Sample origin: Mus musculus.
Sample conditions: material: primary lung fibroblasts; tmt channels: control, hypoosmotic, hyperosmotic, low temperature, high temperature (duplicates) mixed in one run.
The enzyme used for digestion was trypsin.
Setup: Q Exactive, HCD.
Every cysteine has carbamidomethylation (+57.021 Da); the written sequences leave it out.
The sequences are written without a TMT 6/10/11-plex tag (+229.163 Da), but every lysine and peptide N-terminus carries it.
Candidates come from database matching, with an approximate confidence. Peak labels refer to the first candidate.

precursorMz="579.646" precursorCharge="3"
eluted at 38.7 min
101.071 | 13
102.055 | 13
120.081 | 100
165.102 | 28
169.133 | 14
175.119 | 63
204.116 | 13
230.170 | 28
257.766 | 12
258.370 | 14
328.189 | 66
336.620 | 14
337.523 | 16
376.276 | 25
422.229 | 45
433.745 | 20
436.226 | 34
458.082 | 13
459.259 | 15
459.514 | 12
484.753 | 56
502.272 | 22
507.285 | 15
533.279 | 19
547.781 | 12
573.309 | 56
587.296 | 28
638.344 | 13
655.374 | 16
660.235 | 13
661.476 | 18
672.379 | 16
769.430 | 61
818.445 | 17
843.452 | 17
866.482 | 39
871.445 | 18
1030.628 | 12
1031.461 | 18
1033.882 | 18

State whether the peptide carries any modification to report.
None.

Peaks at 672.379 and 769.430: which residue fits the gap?
With a residue mass of 97.053, proline (P) matches the gap of 97.051.

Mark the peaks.
175.119 is y1 +R, 502.272 is y5, 573.309 is y6 +A, 672.379 is y7 +V, 769.430 is y8 +P, 866.482 is y9 +P, 433.745 is y9++, 655.374 is b4, 328.189 is b4++, 871.445 is b6 +SE, 436.226 is b6++, 484.753 is b7++ +P, 533.279 is b8++ +P, 638.344 is b4-NH3, 843.452 is a6, 101.071 is immonium Q, 102.055 is immonium E, 230.170 is intact tag

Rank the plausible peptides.
RPGDSEPPVAAGAQR [0.99]

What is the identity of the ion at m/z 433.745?
That's y9++ at m/z 433.745, in other words the last 9 residues (PPVAAGAQR), charge 2+.